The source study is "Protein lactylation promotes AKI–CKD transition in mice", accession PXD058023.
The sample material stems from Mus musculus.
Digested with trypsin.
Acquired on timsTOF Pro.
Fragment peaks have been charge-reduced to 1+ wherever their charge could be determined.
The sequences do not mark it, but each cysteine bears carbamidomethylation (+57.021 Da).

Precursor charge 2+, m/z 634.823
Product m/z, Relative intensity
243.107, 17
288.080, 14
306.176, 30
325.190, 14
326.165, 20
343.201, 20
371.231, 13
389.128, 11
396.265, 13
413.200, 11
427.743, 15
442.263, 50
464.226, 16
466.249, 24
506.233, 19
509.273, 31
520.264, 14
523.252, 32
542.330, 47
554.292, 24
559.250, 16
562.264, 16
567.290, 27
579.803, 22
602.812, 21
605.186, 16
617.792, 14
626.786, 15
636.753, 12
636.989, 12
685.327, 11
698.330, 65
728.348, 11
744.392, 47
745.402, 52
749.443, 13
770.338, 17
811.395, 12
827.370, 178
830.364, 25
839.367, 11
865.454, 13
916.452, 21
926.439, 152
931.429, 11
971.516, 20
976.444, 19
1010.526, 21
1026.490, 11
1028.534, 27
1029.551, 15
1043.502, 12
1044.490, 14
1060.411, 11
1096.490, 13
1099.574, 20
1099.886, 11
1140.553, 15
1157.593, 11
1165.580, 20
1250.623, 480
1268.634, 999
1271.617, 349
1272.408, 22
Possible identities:
- QK(hib)VEMTYQR (prob. 90%)
Modifications: hydroxyisobutyrylation on K2
Theoretical neutral mass: 1267.6231 Da
Share of listed intensity explained: 48%
Bonds covered: 6 of 8
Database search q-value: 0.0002
Protein: UMP-CMP kinase 2, mitochondrial (Cmpk2, Q3U5Q7)
Position in protein: 408-416
Organism: Mus musculus
Observed mass: 1267.631 Da
Order not fixed by the main ion series: Y7-R9
Peak labels:
y(3): 466.249
y(4): 567.290
y(5): 698.330
y(6): 827.370
y(7): 926.439
y(8): 1140.553
b(2): 343.201
b(3): 442.263
b(2)-H2O: 325.190
b(2)-NH3: 326.165
b(4)-NH3: 554.292
b(5)-NH3: 685.327
p: 1268.634